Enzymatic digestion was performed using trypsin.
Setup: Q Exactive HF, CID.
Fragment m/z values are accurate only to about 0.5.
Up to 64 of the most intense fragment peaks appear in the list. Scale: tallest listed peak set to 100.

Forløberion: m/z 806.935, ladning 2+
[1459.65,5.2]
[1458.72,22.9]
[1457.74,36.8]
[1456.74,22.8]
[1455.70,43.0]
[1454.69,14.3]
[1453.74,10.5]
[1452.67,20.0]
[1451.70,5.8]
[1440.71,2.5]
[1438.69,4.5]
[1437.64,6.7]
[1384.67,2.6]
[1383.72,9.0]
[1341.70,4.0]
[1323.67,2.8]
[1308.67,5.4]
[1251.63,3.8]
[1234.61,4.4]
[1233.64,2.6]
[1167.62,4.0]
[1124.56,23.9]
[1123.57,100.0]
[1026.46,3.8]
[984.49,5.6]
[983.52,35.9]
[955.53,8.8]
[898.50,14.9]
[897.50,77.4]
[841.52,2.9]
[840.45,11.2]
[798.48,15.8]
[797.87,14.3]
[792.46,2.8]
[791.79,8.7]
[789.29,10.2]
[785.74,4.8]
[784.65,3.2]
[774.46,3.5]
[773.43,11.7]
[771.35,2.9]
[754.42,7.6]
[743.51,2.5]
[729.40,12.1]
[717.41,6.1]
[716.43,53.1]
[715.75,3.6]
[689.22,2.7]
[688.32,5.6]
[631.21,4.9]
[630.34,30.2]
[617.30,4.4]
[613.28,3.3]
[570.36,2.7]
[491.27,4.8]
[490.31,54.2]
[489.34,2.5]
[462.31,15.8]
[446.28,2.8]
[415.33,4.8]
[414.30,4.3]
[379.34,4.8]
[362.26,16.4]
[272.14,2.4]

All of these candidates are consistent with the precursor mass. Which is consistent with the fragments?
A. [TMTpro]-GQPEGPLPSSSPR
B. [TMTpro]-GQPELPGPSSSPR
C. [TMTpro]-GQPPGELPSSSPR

(A)
How many b and y ions match? 17 for A, 15 for B and 13 for C.

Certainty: 99%
Marked peaks:
- 272.14: y2
- 362.26: b1
- 446.28: y4
- 462.31: a2
- 490.31: b2
- 491.27: b2 isotope
- 570.36: b3-NH3
- 613.28: y6-NH3
- 630.34: y6
- 631.21: y6 isotope
- 688.32: a4
- 716.43: b4
- 717.41: b4 isotope
- 743.51: y7
- 773.43: b5
- 774.46: b5 isotope
- 797.87: precursor-H2O++
- 840.45: y8
- 841.52: y8 isotope
- 897.50: y9
- 898.50: y9 isotope
- 955.53: a7
- 983.52: b7
- 984.49: b7 isotope
- 1026.46: y10
- 1123.57: y11
- 1124.56: y11 isotope
- 1167.62: b9
- 1233.64: y12-H2O
- 1234.61: y12-NH3
- 1251.63: y12
- 1323.67: b11-H2O
- 1341.70: b11